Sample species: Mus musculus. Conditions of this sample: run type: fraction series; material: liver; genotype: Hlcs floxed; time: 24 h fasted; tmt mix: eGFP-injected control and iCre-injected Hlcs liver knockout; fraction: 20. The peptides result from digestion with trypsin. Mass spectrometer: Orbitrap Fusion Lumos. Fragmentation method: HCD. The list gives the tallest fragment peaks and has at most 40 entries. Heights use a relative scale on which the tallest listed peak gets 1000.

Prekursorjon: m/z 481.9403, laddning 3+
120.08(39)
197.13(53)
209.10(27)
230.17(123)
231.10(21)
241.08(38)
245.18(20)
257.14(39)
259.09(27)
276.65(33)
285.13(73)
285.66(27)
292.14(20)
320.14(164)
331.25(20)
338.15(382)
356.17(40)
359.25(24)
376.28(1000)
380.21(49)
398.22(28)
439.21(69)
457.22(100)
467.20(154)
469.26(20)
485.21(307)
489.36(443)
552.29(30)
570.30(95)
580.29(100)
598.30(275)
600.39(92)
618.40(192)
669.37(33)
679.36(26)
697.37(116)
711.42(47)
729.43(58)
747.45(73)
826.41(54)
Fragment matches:
  376.28 y1 +K(tmt)
  489.36 y2 +L
  245.18 y2++
  618.40 y3 +E
  747.45 y4 +E
  338.15 b3 +EAH
  485.21 b4 +F
  598.30 b5 +L
  697.37 b6 +V
  826.41 b7 +E
  359.25 y1-NH3
  600.39 y3-H2O
  729.43 y4-H2O
  320.14 b3-H2O
  467.20 b4-H2O
  580.29 b5-H2O
  679.36 b6-H2O
  457.22 a4
  570.30 a5
  669.37 a6
  209.10 int(AH)
  231.10 int(EE-CO)
  241.08 int(EE-H2O)
  257.14 int(HF-CO)
  259.09 int(EE)
  285.13 int(HF)
  356.17 int(AHF)
  398.22 int(HFL)
  469.26 int(AHFL)
  120.08 immonium F
  230.17 tag ion
Possible peptides:
  EAHFLVEELK(tmt)	near certain
PTMs: a TMT 6/10/11-plex tag on K10
Calculated monoisotopic mass: 1442.7972 Da
Precursor error: +1.3 ppm
From protein: Cytochrome P450 2E1 (Cyp2e1, Q05421)
Protein positions: 150-159
Taxon: Mus musculus
Neutral mass: 1442.799 Da